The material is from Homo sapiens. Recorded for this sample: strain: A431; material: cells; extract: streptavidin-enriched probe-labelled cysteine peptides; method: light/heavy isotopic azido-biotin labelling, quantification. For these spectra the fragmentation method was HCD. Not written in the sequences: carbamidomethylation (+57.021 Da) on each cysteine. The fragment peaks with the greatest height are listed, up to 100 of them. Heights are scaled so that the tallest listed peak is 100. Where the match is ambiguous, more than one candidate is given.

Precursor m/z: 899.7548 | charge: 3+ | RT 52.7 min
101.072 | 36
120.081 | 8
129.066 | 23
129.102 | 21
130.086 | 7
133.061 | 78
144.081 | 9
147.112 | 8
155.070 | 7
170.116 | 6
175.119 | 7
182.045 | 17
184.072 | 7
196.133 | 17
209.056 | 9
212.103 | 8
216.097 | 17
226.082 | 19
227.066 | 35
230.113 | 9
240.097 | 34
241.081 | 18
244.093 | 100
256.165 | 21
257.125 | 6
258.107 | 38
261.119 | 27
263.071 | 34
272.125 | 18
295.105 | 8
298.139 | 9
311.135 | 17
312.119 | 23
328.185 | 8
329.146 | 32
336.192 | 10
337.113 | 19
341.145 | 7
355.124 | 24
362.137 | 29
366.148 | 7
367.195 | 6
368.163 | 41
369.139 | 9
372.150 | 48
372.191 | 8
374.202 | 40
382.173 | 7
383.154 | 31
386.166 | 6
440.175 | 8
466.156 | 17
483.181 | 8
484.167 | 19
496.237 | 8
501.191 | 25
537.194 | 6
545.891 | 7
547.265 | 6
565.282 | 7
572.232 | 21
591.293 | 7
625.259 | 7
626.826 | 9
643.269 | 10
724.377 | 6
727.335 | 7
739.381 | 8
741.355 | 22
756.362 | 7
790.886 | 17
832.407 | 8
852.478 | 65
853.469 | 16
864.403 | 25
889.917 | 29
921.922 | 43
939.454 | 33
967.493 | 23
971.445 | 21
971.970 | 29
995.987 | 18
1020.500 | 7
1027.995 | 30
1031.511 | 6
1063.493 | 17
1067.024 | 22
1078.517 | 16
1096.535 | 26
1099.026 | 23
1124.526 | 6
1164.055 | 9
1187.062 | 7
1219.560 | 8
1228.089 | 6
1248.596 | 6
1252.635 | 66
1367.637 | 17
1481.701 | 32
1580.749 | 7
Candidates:
1) DQQEAALVDM[+15.9949]VNDGVEDLRCKYI [99%]
Molecular formula: C112H181N31O42S2 | Calculated mass: 2696.2422 Da | Precursor error: +0.1 ppm | Share of listed intensity explained: 61% | Backbone bonds with an ion: 16 of 22 | Precursor neutral mass: 2696.243 Da | Residues whose order the peaks leave open: D1-Q2, G14-V15, R19-I23
Labelled peaks:
- Imm-Q, 101.072
- a2, 216.097
- b2-H2O, 226.082
- b2-NH3, 227.066
- internal-QE-CO, 230.113
- internal-QE-H2O, 240.097
- b2, 244.093
- internal-AAL, 256.165
- internal-QQ, 257.125
- internal-QE, 258.107
- internal-DM[+15.9949], 263.071
- internal-EAA, 272.125
- internal-QEA-H2O, 311.135
- internal-LVD, 328.185
- internal-QEA, 329.146
- b3-NH3, 355.124
- internal-VDM[+15.9949], 362.137
- b3, 372.150
- internal-QQE, 386.166
- b4-H2O, 483.181
- b4-NH3, 484.167
- b4, 501.191
- y4-H2O, 565.282
- b5, 572.232
- b6-H2O, 625.259
- y10++, 626.826
- b6, 643.269
- y5, 739.381
- y12++, 741.355
- b7, 756.362
- y13++, 790.886
- y14-CH4SO++, 832.407
- y6, 852.478
- y14++, 864.403
- y15-CH4SO++, 889.917
- y15++, 921.922
- y16-CH4SO++, 939.454
- y7, 967.493
- y16++, 971.445
- y17++, 1027.995
- y8-H2O, 1078.517
- y8, 1096.535
- y19++, 1099.026
- y10, 1252.635
- y11, 1367.637
- y12, 1481.701
- y13, 1580.749